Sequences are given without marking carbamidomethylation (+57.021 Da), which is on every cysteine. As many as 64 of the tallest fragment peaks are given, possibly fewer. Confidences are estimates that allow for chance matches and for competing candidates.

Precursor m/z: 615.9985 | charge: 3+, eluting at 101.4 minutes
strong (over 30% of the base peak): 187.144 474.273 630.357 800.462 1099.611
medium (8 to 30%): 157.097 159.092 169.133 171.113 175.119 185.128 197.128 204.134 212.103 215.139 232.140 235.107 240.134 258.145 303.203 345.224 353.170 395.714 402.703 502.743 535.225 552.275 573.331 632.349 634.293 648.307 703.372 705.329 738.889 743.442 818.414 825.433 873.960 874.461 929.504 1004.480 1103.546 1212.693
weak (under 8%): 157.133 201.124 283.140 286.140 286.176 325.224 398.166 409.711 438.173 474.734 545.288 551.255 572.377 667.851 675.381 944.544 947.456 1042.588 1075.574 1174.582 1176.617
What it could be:
#1 VPNADHLGLEGLGVELGR (99%)
Modified residues: none; Formula: C80H132N24O26; Bond coverage: 14 of 17; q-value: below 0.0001; From protein: Glutathione reductase (gor, Q5LTT4); Residues: 264-281; Protein's organism: Ruegeria pomeroyi
Labelled peaks:
mz,ion
630.357,y6
800.462,y8
1099.611,y11
345.224,y3
929.504,y9
535.225,int. PNADH
874.461,y17^2+ isotope
573.331,y5
175.119,y1
212.103,int. PN
169.133,a2
743.442,y7
873.960,y17^2+
1103.546,b11
197.128,b2
634.293,b6
232.140,y2
1212.693,y12
825.433,y16^2+
648.307,int. PNADHL
402.703,b8^2+
171.113,int. LG
552.275,b11^2+
398.166,int. PNAD
286.140,int. GVE
1042.588,y10
675.381,y13^2+
438.173,int. NADH
283.140,int. PNA
Probably mixed in: GVTLAAASTMEKDLGVVGK (3+, m/z 616.34): b2 157.097, y2 204.134, b3 258.145, y3 303.203, y6 572.377, y9 944.544, y10 1075.574

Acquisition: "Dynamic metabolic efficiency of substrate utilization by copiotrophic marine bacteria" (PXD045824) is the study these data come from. Species listed for the study: Alteromonas macleodii and Ruegeria pomeroyi DSS-3. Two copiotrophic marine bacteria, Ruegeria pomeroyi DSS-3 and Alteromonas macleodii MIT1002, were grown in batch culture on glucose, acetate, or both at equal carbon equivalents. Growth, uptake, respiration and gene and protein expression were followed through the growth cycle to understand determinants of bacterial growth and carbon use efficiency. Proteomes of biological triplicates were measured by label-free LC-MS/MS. Conditions of this sample: strain: DSS-3; material: cells; medium: glucose + acetate. Digest: trypsin. Which instrument? Orbitrap Fusion.